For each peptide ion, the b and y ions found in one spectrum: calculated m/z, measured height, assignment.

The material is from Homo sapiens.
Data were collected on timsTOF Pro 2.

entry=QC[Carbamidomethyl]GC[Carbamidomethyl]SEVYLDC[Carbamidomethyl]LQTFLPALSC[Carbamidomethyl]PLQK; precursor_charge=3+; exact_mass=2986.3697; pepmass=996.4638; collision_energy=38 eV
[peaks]
485.308, int 2878 y4
507.276, int 6421 y9(2+)
645.339, int 5054 y5
722.223, int 4316 b6
732.371, int 1808 y6
751.905, int 5610 y13(2+)
821.292, int 1919 b7
845.455, int 1882 y7
984.355, int 5386 b8
1013.545, int 10000 y9
1097.439, int 1292 b9
1126.629, int 6533 y10
1613.639, int 2067 b13

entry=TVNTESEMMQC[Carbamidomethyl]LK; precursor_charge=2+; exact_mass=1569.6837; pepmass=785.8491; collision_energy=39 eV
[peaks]
315.166, int 8608 b3
416.214, int 10000 b4
420.228, int 9810 y3
545.257, int 6519 b5
548.286, int 3987 y4
679.327, int 7847 y5
810.367, int 6011 y6
939.410, int 8926 y7
1026.442, int 7847 y8
1155.484, int 3796 y9
1256.532, int 3164 y10
1370.575, int 3037 y11

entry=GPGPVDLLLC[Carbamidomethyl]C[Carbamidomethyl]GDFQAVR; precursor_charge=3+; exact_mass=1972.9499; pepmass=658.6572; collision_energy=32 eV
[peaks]
274.187, int 2778 y2
345.224, int 1166 y3
473.283, int 3555 y4
556.734, int 9722 y9(2+)
613.276, int 2111 y10(2+)
620.352, int 8223 y5
636.335, int 10000 b7
735.378, int 8887 y6
749.419, int 7222 b8
792.400, int 4778 y7
862.503, int 5000 b9
952.431, int 2834 y8
1022.534, int 2056 b10
1112.461, int 3110 y9
1182.565, int 3889 b11
1225.545, int 5776 y10

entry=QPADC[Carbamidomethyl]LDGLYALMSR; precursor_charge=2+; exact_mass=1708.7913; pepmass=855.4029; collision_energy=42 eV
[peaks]
393.191, int 8281 y3
412.183, int 10000 b4
577.313, int 4343 y5
685.297, int 8281 b6
740.376, int 7881 y6
853.460, int 9595 y7
910.482, int 5557 y8
970.430, int 7778 b9
1025.508, int 6265 y9
1138.593, int 5654 y10
1298.623, int 3333 y11
1413.650, int 5654 y12

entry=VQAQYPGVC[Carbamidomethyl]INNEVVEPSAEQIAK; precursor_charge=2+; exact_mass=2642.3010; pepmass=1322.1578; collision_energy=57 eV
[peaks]
427.230, int 3218 b4
459.293, int 2917 y4
588.335, int 3391 y5
590.293, int 10000 b5
659.372, int 2917 y6
687.346, int 5322 b6
744.367, int 4807 b7
843.436, int 4893 b8
843.457, int 3262 y8
972.500, int 3091 y9
1003.467, int 2747 b9
1071.568, int 2791 y10
1299.679, int 601 y12
1473.679, int 2361 b13

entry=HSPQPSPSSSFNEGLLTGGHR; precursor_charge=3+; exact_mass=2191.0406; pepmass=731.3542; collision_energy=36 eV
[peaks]
426.221, int 8208 y4
450.210, int 6826 b4
527.268, int 6826 y5
527.275, int 10000 y10(2+)
634.294, int 6968 b6
640.353, int 3931 y6
731.358, int 8071 y14(2+)
753.437, int 4897 y7
810.458, int 9795 y8
818.379, int 4346 b8
871.926, int 7520 y17(2+)
905.411, int 3518 b9
939.501, int 5103 y9
984.482, int 8208 y19(2+)
1053.544, int 6968 y10
1139.512, int 7104 b11
1287.644, int 4827 y12

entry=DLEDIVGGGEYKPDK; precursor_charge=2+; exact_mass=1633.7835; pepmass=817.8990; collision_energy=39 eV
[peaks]
358.161, int 3633 b3
359.193, int 2600 y3
473.188, int 6685 b4
487.287, int 2732 y4
586.272, int 4138 b5
650.351, int 1592 y5
685.340, int 3794 b6
799.383, int 2600 b8
836.415, int 3474 y7
856.405, int 902 b9
893.436, int 2839 y8
950.458, int 5571 y9
985.447, int 3423 b10
1049.526, int 10000 y10
1148.511, int 663 b11
1162.610, int 1910 y11
1277.637, int 1884 y12
1406.680, int 2069 y13

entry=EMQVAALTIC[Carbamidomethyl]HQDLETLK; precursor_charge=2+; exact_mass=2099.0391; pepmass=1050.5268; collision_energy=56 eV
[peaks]
389.149, int 7871 b3
488.217, int 8389 b4
490.287, int 5420 y4
559.254, int 3225 b5
603.371, int 10000 y5
630.292, int 2969 b6
718.398, int 2451 y6
743.376, int 4775 b7
846.457, int 6841 y7
983.516, int 5420 y8
1143.546, int 4128 y9
1256.630, int 5288 y10
1357.678, int 7871 y11
1470.762, int 581 y12
1541.799, int 2323 y13

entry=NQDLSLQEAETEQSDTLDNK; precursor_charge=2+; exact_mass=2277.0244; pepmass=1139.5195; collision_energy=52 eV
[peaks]
358.136, int 6152 b3
590.314, int 7974 y5
705.341, int 4126 y6
799.394, int 6362 b7
920.432, int 10000 y8
1150.522, int 2656 y10
1358.607, int 6924 b12

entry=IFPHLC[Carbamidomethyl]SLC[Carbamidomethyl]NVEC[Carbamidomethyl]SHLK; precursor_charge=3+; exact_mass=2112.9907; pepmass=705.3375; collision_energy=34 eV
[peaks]
397.256, int 2155 y3
428.213, int 5933 b7(2+)
484.288, int 3984 y4
484.755, int 6382 b8(2+)
495.271, int 3171 b4
564.770, int 5894 b9(2+)
608.355, int 1830 b5
644.318, int 10000 y5
753.829, int 4229 y12(2+)
768.386, int 3740 b6
773.361, int 5527 y6
855.418, int 4878 b7
872.429, int 2277 y7
878.900, int 3862 y14(2+)
927.426, int 4958 y15(2+)
927.908, int 3821 b15(2+)
968.502, int 2439 b8
986.472, int 4473 y8
1000.961, int 3049 y16(2+)
1128.533, int 2155 b9
1146.503, int 854 y9
1242.576, int 2764 b10

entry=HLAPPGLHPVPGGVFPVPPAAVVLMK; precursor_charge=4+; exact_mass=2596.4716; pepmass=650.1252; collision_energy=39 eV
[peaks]
251.150, int 1471 b2
278.153, int 3560 y2
322.187, int 3235 b3
391.237, int 2588 y3
412.232, int 3735 b8(2+)
414.754, int 4707 y8(2+)
460.759, int 4382 b9(2+)
463.281, int 5234 y9(2+)
490.306, int 2354 y4
510.293, int 10000 b10(2+)
516.293, int 4795 b5
573.314, int 2646 b6
587.330, int 2559 b12(2+)
589.374, int 5439 y5
615.841, int 6060 b13(2+)
660.411, int 3794 y6
665.375, int 4736 b14(2+)
686.398, int 5176 b7
731.448, int 1882 y7
738.909, int 5586 b15(2+)
741.431, int 2412 y15(2+)
823.457, int 2471 b8
828.501, int 5059 y8
925.554, int 6616 y9
1019.578, int 3235 b10
1024.622, int 3235 y10
1054.594, int 588 b22(2+)
1116.631, int 1323 b11
1230.674, int 2971 b13
1329.743, int 1442 b14